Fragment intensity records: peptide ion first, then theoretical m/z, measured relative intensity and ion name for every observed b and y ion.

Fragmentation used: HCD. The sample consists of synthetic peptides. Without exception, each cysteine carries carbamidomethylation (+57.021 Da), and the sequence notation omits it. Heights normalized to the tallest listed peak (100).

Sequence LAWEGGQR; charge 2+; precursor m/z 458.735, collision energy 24
175.119	5	y1
185.128	33	b2
303.178	1	y2
360.199	7	y3
366.675	77	y6²⁺
371.208	13	b3
402.193	5	y7²⁺
417.220	88	y4
500.250	9	b4
546.263	75	y5
732.342	100	y6
803.379	36	y7

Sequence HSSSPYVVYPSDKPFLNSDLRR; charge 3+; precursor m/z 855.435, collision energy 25
175.119	19	y1
225.098	66	b2
312.130	11	b3
399.162	21	b4
444.304	10	y3
623.357	76	y10²⁺
758.347	13	b7
772.913	15	y13²⁺
854.444	22	y14²⁺
857.415	15	b8
903.979	26	y15²⁺
953.513	5	y16²⁺
1020.479	11	b9
1061.000	7	b19²⁺
1083.571	66	y18²⁺
1127.087	31	y19²⁺
1170.603	100	y20²⁺
1195.592	16	b21²⁺
1214.119	68	y21²⁺
1245.706	8	y10
1319.590	20	b12

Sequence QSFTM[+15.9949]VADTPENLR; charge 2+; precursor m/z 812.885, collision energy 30
175.119	9	y1
216.098	10	b2
288.203	5	y2
363.166	10	b3
402.246	8	y3
464.214	3	b4
531.289	1	y4
581.282	1	y10²⁺
628.341	48	y5
631.806	1	y11²⁺
710.318	3	b6
729.389	68	y6
844.416	48	y7
915.453	100	y8
1014.521	50	y9
1161.557	12	y10
1262.604	15	y11
1409.673	5	y12
1496.705	1	y13

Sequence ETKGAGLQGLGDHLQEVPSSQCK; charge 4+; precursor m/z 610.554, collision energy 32
147.113	2	y1
231.098	1	b2
307.143	10	y2
329.182	1	b7²⁺
353.663	38	y6²⁺
359.193	1	b3
393.211	2	b8²⁺
403.197	1	y7²⁺
416.214	1	b4
421.722	1	b9²⁺
435.202	2	y3
487.251	2	b5
522.234	10	y4
544.273	6	b6
552.267	1	y15³⁺
609.266	19	y5
632.818	2	b13²⁺
656.819	4	y11²⁺
657.357	8	b7
689.360	3	b14²⁺
694.341	1	y20³⁺
706.319	100	y6
742.844	10	y13²⁺
753.389	10	b15²⁺
785.415	2	b8
799.386	5	y14²⁺
805.387	7	y7
817.910	29	b16²⁺
827.896	27	y15²⁺
842.437	5	b9
867.444	4	b17²⁺
891.926	2	y16²⁺
934.430	3	y8
955.521	1	b10
1062.488	4	y9
1127.569	1	b12
1175.573	2	y10
1264.628	1	b13
1377.712	1	b14

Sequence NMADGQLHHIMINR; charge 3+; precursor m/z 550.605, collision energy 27
175.119	1	y1
246.091	13	b2
289.162	1	y2
317.128	4	b3
392.218	2	y6²⁺
402.246	1	y3
432.155	1	b4
460.748	4	y7²⁺
517.290	2	y8²⁺
533.286	4	y4
581.319	1	y9²⁺
609.830	19	y10²⁺
646.370	3	y5
667.343	36	y11²⁺
702.862	100	y12²⁺
730.319	1	b7
768.382	5	y13²⁺
783.429	6	y6
867.378	1	b8
920.488	2	y7
1033.572	1	y8

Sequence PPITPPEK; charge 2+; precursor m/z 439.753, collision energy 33
147.113	55	y1
195.113	11	b2
276.155	7	y2
308.197	5	b3
373.208	18	y3
391.226	87	y7²⁺
409.245	28	b4
470.261	100	y4
506.297	7	b5
571.309	61	y5
684.393	23	y6
732.393	15	b7
781.445	73	y7

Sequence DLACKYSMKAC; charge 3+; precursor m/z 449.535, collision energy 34
179.048	100	y1
229.118	33	b2
250.086	39	y2
300.155	6	b3
378.181	42	y3
380.162	1	y6²⁺
444.209	23	y7²⁺
509.221	19	y4
524.225	30	y8²⁺
559.743	24	y9²⁺
596.253	43	y5
616.285	2	y10²⁺
759.316	40	y6
887.411	23	y7

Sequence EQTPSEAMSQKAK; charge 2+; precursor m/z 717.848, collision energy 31
147.113	6	y1
218.150	7	y2
258.108	30	b2
346.245	4	y3
359.156	13	b3
474.303	3	y4
538.774	56	y10²⁺
561.336	11	y5
589.298	33	y11²⁺
653.327	1	y12²⁺
692.376	11	y6
763.413	18	y7
892.456	8	y8
979.488	14	y9
1076.541	100	y10
1177.588	23	y11

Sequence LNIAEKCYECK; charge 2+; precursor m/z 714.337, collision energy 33
147.113	16	y1
228.134	100	b2
307.143	27	y2
341.218	18	b3
436.186	5	y3
541.298	4	b5
544.231	10	y8²⁺
599.249	10	y4
600.773	19	y9²⁺
657.794	14	y10²⁺
759.280	27	y5
887.375	19	y6
1016.418	27	y7
1087.455	49	y8
1121.530	6	b9
1200.539	16	y9
1314.582	4	y10

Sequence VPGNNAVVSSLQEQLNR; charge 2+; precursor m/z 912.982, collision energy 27
175.119	7	y1
197.128	7	b2
254.150	3	b3
289.162	5	y2
368.193	9	b4
402.246	6	y3
482.236	7	b5
530.305	12	y4
553.273	30	b6
652.341	41	b7
659.347	10	y5
751.410	18	b8
787.406	15	y6
838.442	3	b9
863.448	92	y16²⁺
900.490	12	y7
987.522	29	y8
1038.558	2	b11
1074.554	96	y9
1166.616	2	b12
1173.622	100	y10
1272.691	49	y11
1295.659	3	b13
1343.728	24	y12
1457.771	11	y13
1571.814	2	y14
1628.835	17	y15